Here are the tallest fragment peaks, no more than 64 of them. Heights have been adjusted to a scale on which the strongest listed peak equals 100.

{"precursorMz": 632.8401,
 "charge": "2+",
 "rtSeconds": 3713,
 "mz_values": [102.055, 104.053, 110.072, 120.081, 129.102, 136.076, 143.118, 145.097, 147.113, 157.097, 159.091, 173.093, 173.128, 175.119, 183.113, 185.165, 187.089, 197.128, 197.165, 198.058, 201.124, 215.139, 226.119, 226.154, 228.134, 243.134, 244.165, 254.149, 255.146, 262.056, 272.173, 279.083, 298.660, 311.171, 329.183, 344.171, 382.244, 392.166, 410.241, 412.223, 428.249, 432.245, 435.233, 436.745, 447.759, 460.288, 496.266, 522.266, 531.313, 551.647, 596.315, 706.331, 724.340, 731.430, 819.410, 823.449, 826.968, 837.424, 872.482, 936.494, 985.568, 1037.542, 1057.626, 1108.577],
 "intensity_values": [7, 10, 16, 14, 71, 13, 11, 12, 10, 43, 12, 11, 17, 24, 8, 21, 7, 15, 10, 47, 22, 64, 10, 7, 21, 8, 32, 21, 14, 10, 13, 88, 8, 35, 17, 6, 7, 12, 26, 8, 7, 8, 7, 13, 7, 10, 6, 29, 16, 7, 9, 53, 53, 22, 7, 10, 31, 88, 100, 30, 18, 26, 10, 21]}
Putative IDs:
#1 GVATVIW(+15.99)SYPR | high
Calculated monoisotopic mass: 1263.6612 Da
Error: +3.5 ppm
Backbone bonds with an ion: 9 of 10
Organism: Paracoccus denitrificans
Order not fixed by the main ion series: G1-V2
Fragment assignments: 837.424 y6; 129.102 a2; 706.331 y5-H2O; 724.340 y5; 157.097 b2; 311.171 b4-H2O; 936.494 y7; 522.266 y4; 410.241 b5-H2O; 1037.542 y8; 175.119 y1; 201.124 internal TV; 228.134 b3; 1108.577 y9; 329.183 b4; 173.128 internal TV-CO; 255.146 y2-NH3; 136.076 imm(Y); 272.173 y2; 159.091 imm(W); 145.097 internal AT-CO; 173.093 internal AT; 183.113 internal TV-H2O; 428.249 b5; 435.233 y3; 819.410 y6-H2O

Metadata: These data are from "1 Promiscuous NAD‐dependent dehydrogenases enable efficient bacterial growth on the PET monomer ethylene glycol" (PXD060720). Material from Paracoccus denitrificans SD1 was analysed. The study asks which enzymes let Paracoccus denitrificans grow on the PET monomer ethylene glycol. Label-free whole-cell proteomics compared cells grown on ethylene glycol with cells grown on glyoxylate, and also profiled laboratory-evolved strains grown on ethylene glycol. Sample details: material: cells. Proteins were digested with trypsin. How were the spectra acquired? On Orbitrap Exploris 480, using HCD.